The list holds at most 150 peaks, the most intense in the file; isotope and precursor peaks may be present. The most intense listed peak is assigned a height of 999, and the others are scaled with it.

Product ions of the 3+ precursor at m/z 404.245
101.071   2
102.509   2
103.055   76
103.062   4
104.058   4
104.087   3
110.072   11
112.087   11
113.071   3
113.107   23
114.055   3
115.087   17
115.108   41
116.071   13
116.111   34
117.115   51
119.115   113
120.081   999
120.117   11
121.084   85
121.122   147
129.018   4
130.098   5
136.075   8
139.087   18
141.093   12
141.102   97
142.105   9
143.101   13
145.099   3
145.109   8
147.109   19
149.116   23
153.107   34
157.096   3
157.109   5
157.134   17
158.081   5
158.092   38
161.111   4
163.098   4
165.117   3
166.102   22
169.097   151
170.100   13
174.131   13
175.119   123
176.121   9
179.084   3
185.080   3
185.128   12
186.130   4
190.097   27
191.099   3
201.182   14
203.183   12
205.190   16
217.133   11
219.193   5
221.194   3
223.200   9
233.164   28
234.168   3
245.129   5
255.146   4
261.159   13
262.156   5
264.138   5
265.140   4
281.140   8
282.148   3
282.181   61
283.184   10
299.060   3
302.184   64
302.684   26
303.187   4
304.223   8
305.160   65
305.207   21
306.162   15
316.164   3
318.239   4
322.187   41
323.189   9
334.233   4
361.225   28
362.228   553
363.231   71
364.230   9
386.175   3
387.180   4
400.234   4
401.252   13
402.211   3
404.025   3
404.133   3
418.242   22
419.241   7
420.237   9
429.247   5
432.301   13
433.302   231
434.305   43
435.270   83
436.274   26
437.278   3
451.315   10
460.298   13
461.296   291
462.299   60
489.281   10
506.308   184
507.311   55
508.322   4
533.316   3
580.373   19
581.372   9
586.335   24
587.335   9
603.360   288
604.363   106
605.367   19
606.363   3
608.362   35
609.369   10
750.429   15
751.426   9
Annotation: 175.12 y1 | 322.19 y2 | 435.27 y3 | 506.31 y4 | 603.36 y5 | 302.18 y5(2+) | 750.43 y6 | 157.11 y1-H2O | 158.09 y1-NH3 | 305.16 y2-NH3 | 418.24 y3-NH3 | 489.28 y4-NH3 | 586.34 y5-NH3 | 580.37 a3 | 141.10 internal PA-CO | 157.13 internal AL-CO | 169.10 internal PA | 185.13 internal AL | 217.13 internal FP-CO | 233.16 internal LF-CO | 245.13 internal FP | 261.16 internal LF | 282.18 internal PAL | 316.16 internal FPA | 429.25 internal FPAL | 112.09 imm R-NH3 | 113.11 reporter | 115.11 reporter | 116.11 reporter | 117.12 reporter | 119.12 reporter | 120.12 reporter | 121.12 reporter | 142.11 internal PA-CO 13C | 170.10 internal PA 13C | 176.12 y1 13C | 186.13 internal AL 13C | 234.17 internal LF-CO 13C | 283.18 internal PAL 13C | 302.68 y5(2+) 13C | 303.19 y5(2+) 13C2 | 306.16 y2-NH3 13C | 323.19 y2 13C | 436.27 y3 13C | 437.28 y3 13C2 | 507.31 y4 13C | 581.37 a3 13C | 587.34 y5-NH3 13C | 604.36 y5 13C | 605.37 y5 13C2 | 751.43 y6 13C
ID: (itraq8)-GVFPALFR
Confidence: 99%
Mods: an iTRAQ 8-plex tag on the N-terminus; Formula: C52[13C]7H91N14[15N]O12; Matched intensity: 42%; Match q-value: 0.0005; Observed mass: 1209.713 Da

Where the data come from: Protease: trypsin. Instrument for these spectra: Q Exactive.